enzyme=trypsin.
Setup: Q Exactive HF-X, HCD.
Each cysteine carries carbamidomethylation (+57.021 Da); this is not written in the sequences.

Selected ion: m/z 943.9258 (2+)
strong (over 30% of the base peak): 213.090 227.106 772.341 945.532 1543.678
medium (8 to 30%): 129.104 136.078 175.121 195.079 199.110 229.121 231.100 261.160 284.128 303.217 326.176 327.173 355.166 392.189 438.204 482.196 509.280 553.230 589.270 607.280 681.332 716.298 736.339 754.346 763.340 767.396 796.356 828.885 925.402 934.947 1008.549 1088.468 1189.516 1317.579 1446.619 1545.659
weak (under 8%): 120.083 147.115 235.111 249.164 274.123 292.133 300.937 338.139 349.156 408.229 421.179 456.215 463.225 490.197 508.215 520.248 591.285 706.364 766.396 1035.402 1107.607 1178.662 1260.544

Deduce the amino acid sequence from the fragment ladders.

Precursor m/z 943.9258, charge 2+, neutral mass 1885.837 Da.

The y series goes from the C-terminus, and its starting value is water plus a proton (19.018):
y1 147.115: +128.097 = K
y2 261.160: +114.045 = N
y3 408.229: +147.069 = F
y4 509.280: +101.051 = T
y6 681.332: +172.052 = tentatively D + G, order unknown
y7 796.356: +115.024 = D
y8 925.402: +129.046 = E
y9 1088.468: +163.066 = Y
y10 1189.516: +101.048 = T
y11 1260.544: +71.028 = A
y12 1317.579: +57.035 = G
y13 1446.619: +129.040 = E
y14 1543.678: +97.059 = P
Between the last y ion and the whole peptide (MH+): 343.17 = a stretch of undetermined residues

These singly charged ions give only part of the sequence: <343.17>PEGATYED<172.052>TFNK.

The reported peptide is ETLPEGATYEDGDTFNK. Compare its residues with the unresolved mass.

ETL accounts for the 343.17 gap (calc. 343.174).
GD accounts for the 172.052 gap (calc. 172.048).
Calculated mass 1885.822 Da; observed 1885.837 Da.

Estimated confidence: 0.90
Matched peaks: F immonium 120.083, y(1)-H2O 129.104, Y immonium 136.078, y(1) 147.115, internal PE-CO 199.110, b(2)-H2O 213.090, internal PE 227.106, b(2) 231.100, y(2) 261.160, internal PEG 284.128, b(3)-H2O 326.176, internal PEGA 355.166, y(3) 408.229, internal GDTF 421.179, internal PEGAT 456.215, y(4) 509.280, y(5)-NH3 607.280, y(6) 681.332, y(14)-H2O 2+ 763.340, y(14) 2+ 772.341, y(7) 796.356, y(15) 2+ 828.885, y(8) 925.402, y(9) 1088.468, y(10) 1189.516, y(11) 1260.544, y(12) 1317.579, y(13) 1446.619, y(14) 1543.678